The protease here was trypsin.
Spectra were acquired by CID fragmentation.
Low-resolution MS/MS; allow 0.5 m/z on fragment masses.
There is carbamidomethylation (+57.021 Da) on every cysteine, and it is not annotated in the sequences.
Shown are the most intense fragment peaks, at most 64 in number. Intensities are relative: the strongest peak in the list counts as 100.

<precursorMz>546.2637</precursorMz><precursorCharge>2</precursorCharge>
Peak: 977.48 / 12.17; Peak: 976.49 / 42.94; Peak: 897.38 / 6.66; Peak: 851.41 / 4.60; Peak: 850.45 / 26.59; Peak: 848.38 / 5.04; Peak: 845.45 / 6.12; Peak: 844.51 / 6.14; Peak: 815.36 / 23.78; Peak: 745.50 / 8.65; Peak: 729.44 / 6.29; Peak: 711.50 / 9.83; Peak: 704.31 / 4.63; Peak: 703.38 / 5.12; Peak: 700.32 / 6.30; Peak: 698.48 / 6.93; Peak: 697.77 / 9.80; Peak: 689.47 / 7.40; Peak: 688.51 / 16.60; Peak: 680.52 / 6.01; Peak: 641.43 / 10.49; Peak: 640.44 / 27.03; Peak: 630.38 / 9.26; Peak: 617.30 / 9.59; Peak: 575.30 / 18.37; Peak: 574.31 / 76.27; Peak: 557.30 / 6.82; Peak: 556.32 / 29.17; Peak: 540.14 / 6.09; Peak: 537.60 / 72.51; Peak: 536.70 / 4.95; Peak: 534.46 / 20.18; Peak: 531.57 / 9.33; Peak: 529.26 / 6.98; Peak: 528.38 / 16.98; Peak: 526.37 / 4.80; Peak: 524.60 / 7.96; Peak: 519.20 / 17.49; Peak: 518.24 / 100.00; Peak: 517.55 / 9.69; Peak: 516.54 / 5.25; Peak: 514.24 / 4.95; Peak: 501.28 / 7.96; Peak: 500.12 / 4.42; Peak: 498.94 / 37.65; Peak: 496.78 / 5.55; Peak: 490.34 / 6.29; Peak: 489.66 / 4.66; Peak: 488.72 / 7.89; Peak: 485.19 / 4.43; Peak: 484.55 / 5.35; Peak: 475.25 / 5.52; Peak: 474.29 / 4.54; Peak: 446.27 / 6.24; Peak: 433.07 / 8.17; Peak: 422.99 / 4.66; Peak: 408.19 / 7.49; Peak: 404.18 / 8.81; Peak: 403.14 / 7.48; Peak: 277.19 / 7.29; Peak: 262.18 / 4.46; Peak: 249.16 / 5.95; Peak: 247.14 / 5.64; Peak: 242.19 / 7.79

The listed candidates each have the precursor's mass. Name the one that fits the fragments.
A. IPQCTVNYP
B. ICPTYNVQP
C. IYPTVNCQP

The answer is C. How many b and y ions match? 2 for A, 2 for B and 10 for C.

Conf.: 99%
Fragment assignments:
* 404.18 = y3
* 518.24 = y4
* 617.30 = y5
* 815.36 = y7
* 277.19 = b2
* 475.25 = b4
* 574.31 = b5
* 688.51 = b6
* 848.38 = b7
* 976.49 = b8
* 501.28 = y4-17
* 700.32 = y6-18
* 556.32 = b5-18
* 249.16 = a2
* 537.60 = prec-18^2
* 519.20 = y4 M+1
* 557.30 = b5-18 M+1
* 575.30 = b5 M+1
* 689.47 = b6 M+1
* 977.48 = b8 M+1